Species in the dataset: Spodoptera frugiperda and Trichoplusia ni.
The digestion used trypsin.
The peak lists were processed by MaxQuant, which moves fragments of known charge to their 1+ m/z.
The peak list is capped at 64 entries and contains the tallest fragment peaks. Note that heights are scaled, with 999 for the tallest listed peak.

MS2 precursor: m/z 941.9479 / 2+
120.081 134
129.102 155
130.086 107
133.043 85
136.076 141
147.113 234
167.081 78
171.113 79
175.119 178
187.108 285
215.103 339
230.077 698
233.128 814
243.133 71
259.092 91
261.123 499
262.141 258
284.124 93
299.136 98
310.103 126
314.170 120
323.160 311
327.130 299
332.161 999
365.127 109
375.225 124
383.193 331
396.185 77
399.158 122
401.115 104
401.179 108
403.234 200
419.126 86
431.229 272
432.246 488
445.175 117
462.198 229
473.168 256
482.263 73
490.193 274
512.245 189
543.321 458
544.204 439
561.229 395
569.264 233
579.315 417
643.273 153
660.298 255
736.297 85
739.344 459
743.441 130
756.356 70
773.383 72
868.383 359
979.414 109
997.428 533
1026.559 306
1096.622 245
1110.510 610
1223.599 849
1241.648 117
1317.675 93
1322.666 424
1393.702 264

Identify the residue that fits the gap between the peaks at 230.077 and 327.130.
The difference is 97.053, which corresponds to proline (P), residue mass 97.053.

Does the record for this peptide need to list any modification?
Yes. Modification(s): carbamidomethylation on C11.

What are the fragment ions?
- 147.11: y(1)
- 262.14: y(2)
- 375.23: y(3)
- 432.25: y(4)
- 579.32: y(5)
- 739.34: y(6)
- 868.38: y(7)
- 997.43: y(8)
- 1110.51: y(9)
- 1223.60: y(10)
- 1322.67: y(11)
- 1393.70: y(12)
- 230.08: b(2)
- 327.13: b(3)
- 490.19: b(4)
- 561.23: b(5)
- 660.30: b(6)
- 773.38: b(7)
- 129.10: y(1)-H2O
- 130.09: y(1)-NH3
- 979.41: y(8)-H2O
- 310.10: b(3)-NH3
- 473.17: b(4)-NH3
- 544.20: b(5)-NH3
- 643.27: b(6)-NH3
- 756.36: b(7)-NH3
- 299.14: a(3)
- 462.20: a(4)
- 171.11: int AV
- 233.13: int PY-CO
- 243.13: int IE
- 259.09: int EE
- 261.12: int PY
- 332.16: int PYA
- 365.13: int C[Carbamidomethyl]FG
- 401.12: int EEC[Carbamidomethyl]-H2O
- 419.13: int EEC[Carbamidomethyl]
- 431.23: int PYAV
- 120.08: imm F
- 133.04: imm C(cam)
- 136.08: imm Y

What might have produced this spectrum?
DNPYAVLIEEC[Carbamidomethyl]FGLDK (confidence 99%)

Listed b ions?
b2, b3, b4, b5, b6 and b7.

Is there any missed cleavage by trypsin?
Missed sites: 0.